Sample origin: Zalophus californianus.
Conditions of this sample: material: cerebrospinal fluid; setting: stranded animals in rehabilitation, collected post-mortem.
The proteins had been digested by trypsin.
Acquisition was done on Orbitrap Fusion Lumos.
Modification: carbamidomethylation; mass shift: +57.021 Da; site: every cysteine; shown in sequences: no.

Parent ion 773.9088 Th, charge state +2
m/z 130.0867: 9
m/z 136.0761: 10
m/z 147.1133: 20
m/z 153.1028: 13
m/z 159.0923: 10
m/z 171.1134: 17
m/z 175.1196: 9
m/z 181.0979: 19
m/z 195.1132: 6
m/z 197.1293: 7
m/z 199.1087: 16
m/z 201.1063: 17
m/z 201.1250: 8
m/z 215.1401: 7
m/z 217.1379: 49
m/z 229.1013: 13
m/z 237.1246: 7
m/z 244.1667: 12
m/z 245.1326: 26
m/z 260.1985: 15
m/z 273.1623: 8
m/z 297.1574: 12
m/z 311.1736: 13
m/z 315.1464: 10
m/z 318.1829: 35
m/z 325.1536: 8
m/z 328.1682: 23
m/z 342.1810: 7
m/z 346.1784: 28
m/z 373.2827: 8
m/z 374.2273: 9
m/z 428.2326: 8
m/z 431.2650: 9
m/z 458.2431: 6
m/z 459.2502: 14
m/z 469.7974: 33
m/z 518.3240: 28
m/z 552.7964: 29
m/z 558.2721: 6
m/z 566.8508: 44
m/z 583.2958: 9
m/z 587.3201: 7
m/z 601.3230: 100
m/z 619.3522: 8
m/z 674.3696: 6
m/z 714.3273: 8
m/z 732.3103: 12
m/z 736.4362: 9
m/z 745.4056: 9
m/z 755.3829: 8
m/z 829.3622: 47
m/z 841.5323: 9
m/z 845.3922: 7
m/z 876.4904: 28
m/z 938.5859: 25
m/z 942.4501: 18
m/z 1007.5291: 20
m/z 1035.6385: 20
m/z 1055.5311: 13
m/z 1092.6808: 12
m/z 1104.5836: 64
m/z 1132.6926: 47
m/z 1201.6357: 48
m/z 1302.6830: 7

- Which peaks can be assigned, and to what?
  147.1133 = y1+ +K, 260.1985 = y2+ +L, 373.2827 = y3+ +I, 619.3522 = y5+ +MD, 876.4904 = y8+ +GTV, 1007.5291 = y9+ +M, 1104.5836 = y10+ +P, 552.7964 = y10++, 1201.6357 = y11+ +P, 601.3230 = y11++, 1302.6830 = y12+ +T, 245.1326 = b2+ +ML, 346.1784 = b3+ +T, 130.0867 = y1-NH3+, 328.1682 = b3-H2O+, 217.1379 = a2+, 318.1829 = a3+, 171.1134 = int TP-CO, 181.0979 = int TP-H2O, 195.1132 = int PP, 197.1293 = int LT-H2O, 199.1087 = int TP, 201.1063 = int PM-CO, 201.1250 = int TV, 215.1401 = int LT, 229.1013 = int PM, 583.2958 = int PPMGTV

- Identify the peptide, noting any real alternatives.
  MLTPPMGTVMDILK
Confidence: firm
Other possibilities: none found

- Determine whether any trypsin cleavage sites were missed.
  None were missed.

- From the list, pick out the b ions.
  b2 and b3.

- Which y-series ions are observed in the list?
  y1, y2, y3, y5, y8, y9, y10, y11 and y12.

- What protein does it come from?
  Transforming growth factor-beta-induced protein ig-h3 (TGFBI, A0A6J2E277), residues 497 to 510.